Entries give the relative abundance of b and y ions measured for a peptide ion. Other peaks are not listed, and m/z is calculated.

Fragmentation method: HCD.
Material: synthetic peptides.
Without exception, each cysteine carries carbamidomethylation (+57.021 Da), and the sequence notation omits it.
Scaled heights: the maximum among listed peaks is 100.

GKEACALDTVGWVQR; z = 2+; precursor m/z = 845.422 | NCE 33
peak 1504.721 27.8 "y13"
peak 1375.679 59.9 "y12"
peak 1304.642 98.8 "y11"
peak 1144.611 96.4 "y10"
peak 1073.574 100.0 "y9"
peak 960.490 95.3 "y8"
peak 744.415 39.8 "y6"
peak 645.347 96.2 "y5"
peak 617.271 24.8 "b6"
peak 588.325 26.1 "y4"
peak 546.234 20.7 "b5"
peak 402.246 50.8 "y3"
peak 386.203 50.0 "b4"
peak 315.166 75.5 "b3"
peak 303.178 31.1 "y2"
peak 186.124 73.2 "b2"
peak 175.119 98.5 "y1"

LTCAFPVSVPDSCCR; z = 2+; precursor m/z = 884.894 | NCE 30
peak 1394.619 3.3 "y12"
peak 1323.582 12.2 "y11"
peak 1176.514 100.0 "y10"
peak 1079.461 4.4 "y9"
peak 980.392 13.7 "y8"
peak 893.360 6.8 "y7"
peak 794.292 34.7 "y6"
peak 662.295 4.3 "y11 2+"
peak 593.275 6.5 "b5"
peak 588.760 4.2 "y10 2+"
peak 582.212 9.1 "y4"
peak 446.207 11.1 "b4"
peak 375.170 4.7 "b3"
peak 215.139 3.1 "b2"
peak 175.119 1.4 "y1"

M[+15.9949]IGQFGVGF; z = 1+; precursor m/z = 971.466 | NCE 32
peak 806.387 2.7 "b8"
peak 749.365 7.7 "b7"
peak 711.346 2.1 "y7"
peak 654.325 1.9 "y6"
peak 650.297 15.6 "b6"
peak 593.275 28.9 "b5"
peak 526.266 18.0 "y5"
peak 446.207 70.2 "b4"
peak 379.198 6.1 "y4"
peak 322.176 9.3 "y3"
peak 318.148 67.4 "b3"
peak 261.127 100.0 "b2"
peak 223.108 19.7 "y2"
peak 166.086 6.3 "y1"

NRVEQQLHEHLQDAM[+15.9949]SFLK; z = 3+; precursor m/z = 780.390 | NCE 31
peak 1205.598 13.7 "y10"
peak 1134.565 42.1 "b9"
peak 1097.029 12.3 "b18 2+"
peak 1068.539 23.5 "y9"
peak 1040.487 12.6 "b17 2+"
peak 1005.522 47.0 "b8"
peak 966.953 27.8 "b16 2+"
peak 955.455 25.4 "y8"
peak 923.437 12.4 "b15 2+"
peak 868.464 61.4 "b7"
peak 849.919 30.5 "b14 2+"
peak 827.397 10.9 "y7"
peak 814.400 57.9 "b13 2+"
peak 756.887 28.8 "b12 2+"
peak 755.379 29.9 "b6"
peak 736.354 9.5 "y12 2+"
peak 712.370 12.2 "y6"
peak 692.858 43.6 "b11 2+"
peak 667.824 8.9 "y11 2+"
peak 636.316 100.0 "b10 2+"
peak 627.321 12.2 "b5"
peak 603.303 31.3 "y10 2+"
peak 567.786 73.2 "b9 2+"
peak 503.265 48.2 "b8 2+"
peak 499.262 12.0 "b4"
peak 271.151 6.8 "b2"
peak 260.197 38.9 "y2"
peak 147.113 80.5 "y1"

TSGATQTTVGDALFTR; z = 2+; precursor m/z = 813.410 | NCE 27
peak 1437.733 4.9 "y14"
peak 1380.712 2.8 "y13"
peak 1309.675 35.6 "y12"
peak 1208.627 40.7 "y11"
peak 1203.585 2.2 "b13"
peak 1090.501 1.8 "b12"
peak 1080.568 92.1 "y10"
peak 1019.464 0.7 "b11"
peak 979.521 68.7 "y9"
peak 878.473 45.7 "y8"
peak 847.416 3.0 "b9"
peak 779.405 100.0 "y7"
peak 762.886 1.0 "y15 2+"
peak 748.347 3.0 "b8"
peak 722.383 13.2 "y6"
peak 719.370 3.1 "y14 2+"
peak 655.341 3.9 "y12 2+"
peak 647.299 7.7 "b7"
peak 607.356 26.0 "y5"
peak 604.817 1.0 "y11 2+"
peak 546.252 10.9 "b6"
peak 536.319 8.7 "y4"
peak 423.235 17.1 "y3"
peak 418.193 10.5 "b5"
peak 317.146 17.6 "b4"
peak 276.167 10.6 "y2"
peak 246.108 15.6 "b3"
peak 189.087 5.8 "b2"
peak 175.119 5.4 "y1"